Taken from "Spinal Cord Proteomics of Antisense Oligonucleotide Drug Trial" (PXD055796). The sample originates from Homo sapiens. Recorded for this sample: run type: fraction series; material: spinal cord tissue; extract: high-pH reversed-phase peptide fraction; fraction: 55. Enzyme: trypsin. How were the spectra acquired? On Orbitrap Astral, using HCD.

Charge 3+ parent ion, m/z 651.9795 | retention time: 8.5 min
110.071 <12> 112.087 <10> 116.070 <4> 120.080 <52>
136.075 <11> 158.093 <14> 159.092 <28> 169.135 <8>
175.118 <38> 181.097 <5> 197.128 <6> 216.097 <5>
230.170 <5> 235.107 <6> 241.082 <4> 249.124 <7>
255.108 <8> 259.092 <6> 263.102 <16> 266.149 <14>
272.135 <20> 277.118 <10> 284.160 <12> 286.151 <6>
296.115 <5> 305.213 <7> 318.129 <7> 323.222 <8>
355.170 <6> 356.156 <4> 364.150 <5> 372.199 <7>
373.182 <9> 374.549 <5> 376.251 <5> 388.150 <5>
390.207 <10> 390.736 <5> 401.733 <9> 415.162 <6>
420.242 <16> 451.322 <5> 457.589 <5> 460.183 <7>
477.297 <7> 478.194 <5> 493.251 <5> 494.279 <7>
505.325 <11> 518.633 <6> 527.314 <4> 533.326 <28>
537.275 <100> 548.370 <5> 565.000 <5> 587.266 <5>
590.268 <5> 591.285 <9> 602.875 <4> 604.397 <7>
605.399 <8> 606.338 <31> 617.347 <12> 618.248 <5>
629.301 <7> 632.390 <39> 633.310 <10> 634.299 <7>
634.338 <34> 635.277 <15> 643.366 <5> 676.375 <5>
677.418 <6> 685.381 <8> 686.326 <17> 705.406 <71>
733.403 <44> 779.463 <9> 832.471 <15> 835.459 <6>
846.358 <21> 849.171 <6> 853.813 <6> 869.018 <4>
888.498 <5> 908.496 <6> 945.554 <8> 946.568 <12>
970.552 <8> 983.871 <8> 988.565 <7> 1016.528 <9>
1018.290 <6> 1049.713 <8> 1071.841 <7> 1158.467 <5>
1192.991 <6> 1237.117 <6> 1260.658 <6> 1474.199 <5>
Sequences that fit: {"(tmtpro)-DLVFEEAC(cam)GYYQR": "99%"}
Molecular formula: C81[13C]7H129N19[15N]2O27S | Theoretical neutral mass: 1952.9263 Da | Precursor mass error: -4.9 ppm | Matched intensity: 26% | Measured neutral mass: 1952.917 Da | Residues the ladder does not order: E6-A7, Y10-Q12
Fragment matches:
* 112.087 = immonium R-NH3
* 120.080 = immonium F
* 136.075 = immonium Y
* 158.093 = y1-NH3
* 175.118 = y1
* 286.151 = y2-NH3
* 305.213 = whole tag
* 420.242 = b1
* 505.325 = a2
* 533.326 = b2
* 604.397 = a3
* 629.301 = y4
* 632.390 = b3
* 686.326 = y5
* 779.463 = b4
* 846.358 = y6
* 908.496 = b5